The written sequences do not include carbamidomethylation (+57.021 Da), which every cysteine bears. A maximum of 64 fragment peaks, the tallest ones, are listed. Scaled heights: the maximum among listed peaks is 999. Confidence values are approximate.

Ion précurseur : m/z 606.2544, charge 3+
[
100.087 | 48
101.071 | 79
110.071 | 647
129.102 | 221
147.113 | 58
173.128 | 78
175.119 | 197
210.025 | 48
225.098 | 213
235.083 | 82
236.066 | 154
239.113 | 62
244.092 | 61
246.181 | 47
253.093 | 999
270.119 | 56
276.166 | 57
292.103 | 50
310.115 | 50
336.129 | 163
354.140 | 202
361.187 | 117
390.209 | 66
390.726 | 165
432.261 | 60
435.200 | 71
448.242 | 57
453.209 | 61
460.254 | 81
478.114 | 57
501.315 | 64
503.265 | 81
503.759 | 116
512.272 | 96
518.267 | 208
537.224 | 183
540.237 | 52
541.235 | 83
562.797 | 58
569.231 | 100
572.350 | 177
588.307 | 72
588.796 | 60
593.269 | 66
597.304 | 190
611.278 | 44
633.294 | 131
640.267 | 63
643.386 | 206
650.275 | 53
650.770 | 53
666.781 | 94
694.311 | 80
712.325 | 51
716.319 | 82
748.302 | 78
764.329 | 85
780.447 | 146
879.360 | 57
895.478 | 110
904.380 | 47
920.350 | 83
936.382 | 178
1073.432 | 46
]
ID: DHTVSATH(+15.99)GDM(+15.99)DQNTR, favoured
Labelled peaks:
[
100.087 | 48 ?
101.071 | 79 immonium Q
110.071 | 647 immonium H
129.102 | 221 ?
147.113 | 58 ?
173.128 | 78 ?
175.119 | 197 y1
210.025 | 48 ?
225.098 | 213 a2
235.083 | 82 b2-18
236.066 | 154 ?
239.113 | 62 int HT
244.092 | 61 int DQ
246.181 | 47 ?
253.093 | 999 b2
270.119 | 56 ?
276.166 | 57 y2
292.103 | 50 ?
310.115 | 50 ?
336.129 | 163 b3-18
354.140 | 202 b3
361.187 | 117 ?
390.209 | 66 y3
390.726 | 165 ?
432.261 | 60 ?
435.200 | 71 b4-18
448.242 | 57 ?
453.209 | 61 b4
460.254 | 81 ?
478.114 | 57 ?
501.315 | 64 ?
503.265 | 81 ?
503.759 | 116 ?
512.272 | 96 ?
518.267 | 208 y4
537.224 | 183 ?
540.237 | 52 b5
541.235 | 83 ?
562.797 | 58 ?
569.231 | 100 ?
572.350 | 177 ?
588.307 | 72 ?
588.796 | 60 ?
593.269 | 66 b6-18
597.304 | 190 ?
611.278 | 44 b6
633.294 | 131 y5
640.267 | 63 ?
643.386 | 206 ?
650.275 | 53 ?
650.770 | 53 ?
666.781 | 94 ?
694.311 | 80 b7-18
712.325 | 51 b7
716.319 | 82 ?
748.302 | 78 ?
764.329 | 85 ?
780.447 | 146 ?
879.360 | 57 ?
895.478 | 110 ?
904.380 | 47 ?
920.350 | 83 ?
936.382 | 178 ?
1073.432 | 46 ?
]

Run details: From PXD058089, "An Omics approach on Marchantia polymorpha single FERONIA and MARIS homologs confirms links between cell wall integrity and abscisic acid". Taxon: Marchantia polymorpha. Sample details: run type: fraction series; material: thallus with rhizoids; pooled conditions: Tak-1, Tak-2, Mpfer-1, Mpmri-1; extract: strong cation exchange fractionation; fraction: SCX fraction 7. Cleavage enzyme: trypsin. Fragmentation: HCD; instrument: Q Exactive Plus.